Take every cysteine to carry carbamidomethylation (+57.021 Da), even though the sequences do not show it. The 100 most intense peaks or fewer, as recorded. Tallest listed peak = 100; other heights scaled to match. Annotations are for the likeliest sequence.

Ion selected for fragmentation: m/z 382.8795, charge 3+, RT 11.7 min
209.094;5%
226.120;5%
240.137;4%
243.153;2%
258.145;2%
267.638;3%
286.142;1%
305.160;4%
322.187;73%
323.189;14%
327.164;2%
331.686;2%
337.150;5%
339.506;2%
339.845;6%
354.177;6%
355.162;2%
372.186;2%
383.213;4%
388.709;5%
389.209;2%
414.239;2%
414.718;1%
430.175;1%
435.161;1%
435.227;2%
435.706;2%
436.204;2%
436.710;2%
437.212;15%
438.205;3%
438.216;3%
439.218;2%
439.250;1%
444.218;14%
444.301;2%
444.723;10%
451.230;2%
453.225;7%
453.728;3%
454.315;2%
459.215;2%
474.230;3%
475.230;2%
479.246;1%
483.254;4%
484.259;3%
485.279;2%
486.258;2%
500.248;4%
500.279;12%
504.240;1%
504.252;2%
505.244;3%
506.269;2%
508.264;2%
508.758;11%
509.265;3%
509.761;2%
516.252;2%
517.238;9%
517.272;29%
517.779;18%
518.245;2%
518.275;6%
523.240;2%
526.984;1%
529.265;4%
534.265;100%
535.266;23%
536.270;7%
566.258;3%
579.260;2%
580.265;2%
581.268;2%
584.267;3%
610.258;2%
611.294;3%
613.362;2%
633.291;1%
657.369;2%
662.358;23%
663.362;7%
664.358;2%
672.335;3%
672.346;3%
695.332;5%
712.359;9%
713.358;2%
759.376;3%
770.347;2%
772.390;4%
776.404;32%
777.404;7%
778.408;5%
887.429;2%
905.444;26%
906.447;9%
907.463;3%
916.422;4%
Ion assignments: y4 = 534.27; y2 = 322.19; y6 = 776.40; y8 2+ = 517.27; y7 = 905.44; y4 13C = 535.27; y5 = 662.36; y8 2+ 13C = 517.78; y3 = 437.21; y2 13C = 323.19; y7-H2O 2+ = 444.22; int(KENK) = 500.28; y8-NH3 2+ = 508.76; y7-H2O 2+ 13C = 444.72; y4-NH3 = 517.24; y7 13C = 906.45; y7 2+ = 453.23; y5 13C = 663.36; y4 13C2 = 536.27; y6 13C = 777.40; int(KEN-H2O) = 354.18; y6 2+ = 388.71; y6 13C2 = 778.41; y2-NH3 = 305.16; y6-NH3 = 759.38; y4 2+ = 267.64; y3 13C = 438.22; y7 2+ 13C = 453.73; y4-NH3 13C = 518.25; y4-H2O = 516.25; y5 2+ = 331.69; y6 2+ 13C = 389.21; y7-H2O = 887.43; y3 13C2 = 439.22; int(KE) = 258.15; int(KEN) = 372.19; y8-H2O 2+ = 508.26; b5 = 613.36
Top hit: IKENKPDFR (prob. 0.99)
Mods: none
Molecular formula: C51H83N15O15
Theoretical neutral mass: 1145.6193 Da
Explained intensity: 75%
Order taken from the database: F8-R9

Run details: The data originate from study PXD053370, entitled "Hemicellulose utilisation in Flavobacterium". Material from Flavobacterium sp. F52 was analysed. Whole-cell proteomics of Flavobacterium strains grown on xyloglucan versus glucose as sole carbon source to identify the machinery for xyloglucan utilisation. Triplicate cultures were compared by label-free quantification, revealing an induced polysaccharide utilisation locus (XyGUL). The sample: strain: DSM2064 (UW101); material: whole cells; medium: minimal A medium with xyloglucan. Protease for the digest: trypsin. MS/MS acquired on Orbitrap Fusion.